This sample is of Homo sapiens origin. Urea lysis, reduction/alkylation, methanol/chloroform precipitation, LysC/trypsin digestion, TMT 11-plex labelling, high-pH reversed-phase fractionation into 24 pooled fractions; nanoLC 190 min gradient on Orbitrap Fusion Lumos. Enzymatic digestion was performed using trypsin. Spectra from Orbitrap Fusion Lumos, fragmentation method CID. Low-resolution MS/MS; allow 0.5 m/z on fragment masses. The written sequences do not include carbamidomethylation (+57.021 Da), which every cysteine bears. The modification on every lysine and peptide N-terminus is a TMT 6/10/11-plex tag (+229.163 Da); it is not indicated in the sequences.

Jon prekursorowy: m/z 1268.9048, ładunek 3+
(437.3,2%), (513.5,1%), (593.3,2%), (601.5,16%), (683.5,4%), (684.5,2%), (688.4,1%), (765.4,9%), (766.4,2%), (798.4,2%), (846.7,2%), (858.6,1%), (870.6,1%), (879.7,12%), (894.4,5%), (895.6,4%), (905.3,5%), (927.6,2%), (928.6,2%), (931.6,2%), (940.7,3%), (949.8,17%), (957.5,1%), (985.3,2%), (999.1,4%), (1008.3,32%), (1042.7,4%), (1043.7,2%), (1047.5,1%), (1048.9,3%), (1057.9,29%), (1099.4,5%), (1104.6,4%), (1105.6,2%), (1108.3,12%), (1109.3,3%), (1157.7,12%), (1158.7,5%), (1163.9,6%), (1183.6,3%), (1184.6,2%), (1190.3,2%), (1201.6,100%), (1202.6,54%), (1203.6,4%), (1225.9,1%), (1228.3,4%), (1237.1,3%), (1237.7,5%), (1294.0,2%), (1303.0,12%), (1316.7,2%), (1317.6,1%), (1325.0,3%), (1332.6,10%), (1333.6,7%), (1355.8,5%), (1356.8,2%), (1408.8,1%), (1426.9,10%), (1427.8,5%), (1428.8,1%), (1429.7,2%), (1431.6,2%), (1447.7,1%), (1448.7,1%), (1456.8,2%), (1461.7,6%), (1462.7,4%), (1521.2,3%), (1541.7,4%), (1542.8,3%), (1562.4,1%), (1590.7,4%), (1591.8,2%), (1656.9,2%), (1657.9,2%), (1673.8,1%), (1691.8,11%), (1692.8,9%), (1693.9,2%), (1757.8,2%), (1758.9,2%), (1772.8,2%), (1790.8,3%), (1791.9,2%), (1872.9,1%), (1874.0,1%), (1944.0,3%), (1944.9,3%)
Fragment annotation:
| m/z | ion |
|---|---|
| 513.5 | b3 |
| 601.5 | y11^2 |
| 683.5 | b5 |
| 684.5 | b5 iso1 |
| 765.4 | y7 |
| 766.4 | y7 iso1 |
| 879.7 | b15^2 |
| 894.4 | y8 |
| 927.6 | b7 |
| 999.1 | b18-H2O^2 |
| 1008.3 | b18^2 |
| 1042.7 | b8 |
| 1043.7 | b8 iso1 |
| 1057.9 | b19^2 |
| 1104.6 | y10 |
| 1105.6 | y10 iso1 |
| 1108.3 | b20^2 |
| 1157.7 | b9 |
| 1158.7 | b9 iso1 |
| 1183.6 | y11-H2O |
| 1184.6 | y11-H2O iso1 |
| 1190.3 | y22^2 |
| 1201.6 | y11 |
| 1202.6 | y11 iso1 |
| 1228.3 | b22-H2O^2 |
| 1237.1 | b22^2 |
| 1303.0 | b23^2 |
| 1332.6 | y12 |
| 1333.6 | y12 iso1 |
| 1355.8 | b11 |
| 1356.8 | b11 iso1 |
| 1426.9 | b12 |
| 1427.8 | b12 iso1 |
| 1461.7 | y13 |
| 1462.7 | y13 iso1 |
| 1541.7 | b13 |
| 1542.8 | b13 iso1 |
| 1590.7 | y14 |
| 1591.8 | y14 iso1 |
| 1656.9 | b14 |
| 1657.9 | b14 iso1 |
| 1691.8 | y15 |
| 1692.8 | y15 iso1 |
| 1790.8 | y16 |
| 1791.9 | y16 iso1 |
| 1944.0 | b17 |
| 1944.9 | b17 iso1 |
Proposed peptide: LGLGIDEDDPTADDTS[+27.9949]AAVTEEMPPLEGDDDTSR - 0.75; LGLGIDEDDPTADDT[+27.9949]SAAVTEEMPPLEGDDDTSR - 0.10
Source protein: Heat shock protein HSP 90-alpha (HSP90AA1, P07900); Species: Homo sapiens; Measured neutral mass: 3803.693 Da